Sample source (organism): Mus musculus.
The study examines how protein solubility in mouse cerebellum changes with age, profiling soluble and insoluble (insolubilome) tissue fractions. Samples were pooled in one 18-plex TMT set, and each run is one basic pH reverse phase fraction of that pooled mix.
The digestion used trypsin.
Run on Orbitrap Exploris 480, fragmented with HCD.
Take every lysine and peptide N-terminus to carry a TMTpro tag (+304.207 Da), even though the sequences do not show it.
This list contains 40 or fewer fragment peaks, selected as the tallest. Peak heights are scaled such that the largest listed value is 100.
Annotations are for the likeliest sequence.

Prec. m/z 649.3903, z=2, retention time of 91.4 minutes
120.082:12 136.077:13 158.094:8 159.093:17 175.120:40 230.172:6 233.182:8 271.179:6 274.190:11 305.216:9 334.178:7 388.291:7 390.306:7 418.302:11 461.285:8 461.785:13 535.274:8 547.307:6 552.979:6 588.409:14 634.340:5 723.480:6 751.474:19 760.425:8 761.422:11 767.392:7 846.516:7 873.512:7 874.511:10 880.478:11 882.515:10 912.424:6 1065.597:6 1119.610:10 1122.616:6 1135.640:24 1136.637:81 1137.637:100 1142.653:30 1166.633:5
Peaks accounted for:
ion	m/z
y1	175.120
b4	751.474
b3	588.409
imm Y	136.077
y7	880.478
b1	418.302
b5	882.515
cleaved tag	305.216
y1-NH3	158.094
internal-LGY	334.178
y6	767.392
a1	390.306
a4	723.480
y4	547.307
y2-NH3	271.179
Best candidate: ILGYMQLR - 0.99
Elemental formula: C53[13C]7H101N13[15N]2O14S | Theoretical neutral mass: 1296.7549 Da | Share of listed intensity explained: 30% | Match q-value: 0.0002 | Precursor neutral mass: 1296.766 Da | Order taken from the database: Q6-L7